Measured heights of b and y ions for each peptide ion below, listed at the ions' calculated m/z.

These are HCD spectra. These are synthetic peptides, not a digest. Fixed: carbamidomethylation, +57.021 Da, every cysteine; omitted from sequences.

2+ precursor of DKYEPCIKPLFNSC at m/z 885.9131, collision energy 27
179.048	190	y1
244.129	261	b2
266.081	223	y2
380.123	94	y3
407.193	263	b3
527.192	74	y4
536.235	652	b4
618.299	94	y10(2+)
633.288	23	b5
640.276	13	y5
696.355	14	b11(2+)
737.329	456	y6
753.376	99	b12(2+)
764.352	23	y12(2+)
793.319	30	b6
796.893	100	b13(2+)
828.400	101	y13(2+)
865.424	250	y7
906.403	186	b7
978.508	45	y8
1034.498	191	b8
1138.538	49	y9
1235.591	999	y10
1244.634	80	b10
1364.634	159	y11
1391.703	99	b11
1505.746	42	b12
1527.697	142	y12
1592.778	15	b13

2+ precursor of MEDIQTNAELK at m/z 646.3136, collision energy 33
147.113	158	y1
260.197	199	y2
261.090	525	b2
287.663	4	y5(2+)
376.117	999	b3
389.239	83	y3
402.217	9	y7(2+)
458.759	12	y8(2+)
460.277	118	y4
489.201	63	b4
574.320	168	y5
617.260	17	b5
675.367	472	y6
803.426	437	y7
903.388	10	b8
916.510	176	y8
1031.537	474	y9
1160.579	140	y10

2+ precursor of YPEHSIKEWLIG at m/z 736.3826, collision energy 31
189.123	410	y2
261.123	285	b2
302.207	86	y3
390.166	192	b3
492.743	106	b8(2+)
527.225	249	b4
541.803	131	y9(2+)
585.783	601	b9(2+)
606.325	121	y10(2+)
614.257	185	b5
617.329	183	y5
642.325	999	b10(2+)
654.851	171	y11(2+)
698.867	245	b11(2+)
727.341	386	b6
745.424	117	y6
855.436	245	b7
984.479	287	b8
1082.599	178	y9
1170.558	244	b9
1211.642	95	y10
1283.642	328	b10